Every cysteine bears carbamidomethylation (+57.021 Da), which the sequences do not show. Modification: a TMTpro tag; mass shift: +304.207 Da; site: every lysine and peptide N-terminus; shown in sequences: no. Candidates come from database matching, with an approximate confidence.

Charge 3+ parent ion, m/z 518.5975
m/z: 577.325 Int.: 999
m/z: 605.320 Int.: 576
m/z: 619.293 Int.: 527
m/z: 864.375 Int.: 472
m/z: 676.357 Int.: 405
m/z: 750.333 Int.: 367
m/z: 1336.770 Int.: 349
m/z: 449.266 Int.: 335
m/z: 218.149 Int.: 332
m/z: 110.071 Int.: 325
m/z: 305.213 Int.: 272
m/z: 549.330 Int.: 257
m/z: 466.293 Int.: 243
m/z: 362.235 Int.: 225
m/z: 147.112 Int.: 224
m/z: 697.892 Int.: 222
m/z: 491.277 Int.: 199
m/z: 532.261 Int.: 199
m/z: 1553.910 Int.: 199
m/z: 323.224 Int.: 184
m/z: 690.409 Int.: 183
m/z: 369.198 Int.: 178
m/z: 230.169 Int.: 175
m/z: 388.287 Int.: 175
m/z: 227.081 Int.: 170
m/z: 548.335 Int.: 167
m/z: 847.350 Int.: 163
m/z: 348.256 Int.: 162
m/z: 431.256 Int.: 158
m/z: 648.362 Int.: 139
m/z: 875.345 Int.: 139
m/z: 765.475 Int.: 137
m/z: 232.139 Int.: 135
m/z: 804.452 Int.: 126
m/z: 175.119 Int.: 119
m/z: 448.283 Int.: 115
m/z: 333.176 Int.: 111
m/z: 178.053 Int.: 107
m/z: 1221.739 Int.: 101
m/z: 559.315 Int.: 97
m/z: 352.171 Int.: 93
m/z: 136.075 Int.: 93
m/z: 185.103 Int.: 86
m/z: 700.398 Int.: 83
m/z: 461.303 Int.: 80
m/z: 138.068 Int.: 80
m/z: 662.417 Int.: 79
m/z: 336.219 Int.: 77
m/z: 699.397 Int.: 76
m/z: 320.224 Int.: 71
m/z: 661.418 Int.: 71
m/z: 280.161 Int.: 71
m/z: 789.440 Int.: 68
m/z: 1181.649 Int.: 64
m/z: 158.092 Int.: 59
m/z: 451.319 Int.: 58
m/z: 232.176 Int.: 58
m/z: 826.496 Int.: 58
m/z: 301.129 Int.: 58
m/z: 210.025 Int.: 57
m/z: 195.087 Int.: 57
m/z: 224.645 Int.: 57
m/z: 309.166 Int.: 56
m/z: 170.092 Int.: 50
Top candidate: GSQINMSYHGR
Estimated confidence: 99%
Could also be: n/a
Monoisotopic mass: 1552.7741 Da; Cleavages seen: 10 of 10; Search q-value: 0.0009; Observed mass: 1552.771 Da; Stretches of unproven order: none
Labelled peaks: 110.071 is Imm-H, 136.075 is Imm-Y, 158.092 is y(1)-NH3, 175.119 is y(1), 185.103 is y(3)^2, 195.087 is internal HG, 232.139 is y(2), 301.129 is internal YH, 305.213 is tag ion, 352.171 is y(3)-NH3, 362.235 is b(1), 369.198 is y(3), 431.256 is b(2)-H2O, 449.266 is b(2), 532.261 is y(4), 549.330 is a(3), 559.315 is b(3)-H2O, 577.325 is b(3), 619.293 is y(5), 662.417 is a(4), 690.409 is b(4), 750.333 is y(6), 804.452 is b(5), 847.350 is y(7)-NH3, 864.375 is y(7)

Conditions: Digested with trypsin. The instrument in this experiment was Orbitrap Exploris 480. Charge deconvolution was applied to those fragments whose charge was readable.